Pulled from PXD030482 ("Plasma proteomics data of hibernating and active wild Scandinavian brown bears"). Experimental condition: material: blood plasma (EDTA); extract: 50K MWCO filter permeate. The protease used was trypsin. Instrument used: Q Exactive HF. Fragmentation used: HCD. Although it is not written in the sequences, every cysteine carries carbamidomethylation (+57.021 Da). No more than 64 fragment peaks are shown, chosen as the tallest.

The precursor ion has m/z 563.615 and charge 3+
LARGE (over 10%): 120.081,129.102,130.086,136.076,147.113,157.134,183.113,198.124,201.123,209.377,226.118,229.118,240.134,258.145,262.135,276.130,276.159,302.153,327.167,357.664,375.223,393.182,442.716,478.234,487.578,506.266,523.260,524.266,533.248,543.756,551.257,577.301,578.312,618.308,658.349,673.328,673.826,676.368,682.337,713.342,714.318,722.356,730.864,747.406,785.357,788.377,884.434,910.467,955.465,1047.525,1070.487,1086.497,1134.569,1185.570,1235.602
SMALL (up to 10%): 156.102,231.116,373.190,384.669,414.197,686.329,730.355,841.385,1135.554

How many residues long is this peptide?
Residue count: 15.

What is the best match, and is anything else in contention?
* IDPQTSHYAVAMVEK	99%

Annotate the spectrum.
| m/z | ion |
|---|---|
| 129.10 | y1-H2O |
| 130.09 | y1-NH3 |
| 136.08 | immonium Y |
| 147.11 | y1 |
| 198.12 | int. PQ-CO |
| 201.12 | a2 |
| 226.12 | int. PQ |
| 229.12 | b2 |
| 231.12 | int. MV |
| 258.15 | y2-H2O |
| 302.15 | int. VAM |
| 327.17 | int. PQT |
| 373.19 | int. AVAM |
| 375.22 | y3 |
| 414.20 | int. PQTS |
| 487.58 | y13^3+ |
| 506.27 | y4 |
| 524.27 | y9^2+ |
| 551.26 | int. PQTSH |
| 577.30 | y5 |
| 618.31 | y11^2+ |
| 673.33 | y12-H2O^2+ |
| 673.83 | y12-NH3^2+ |
| 676.37 | y6 |
| 682.34 | y12^2+ |
| 714.32 | int. PQTSHY |
| 722.36 | y13-NH3^2+ |
| 730.86 | y13^2+ |
| 747.41 | y7 |
| 788.38 | y14^2+ |
| 910.47 | y8 |
| 1047.53 | y9 |
| 1134.57 | y10 |
| 1235.60 | y11 |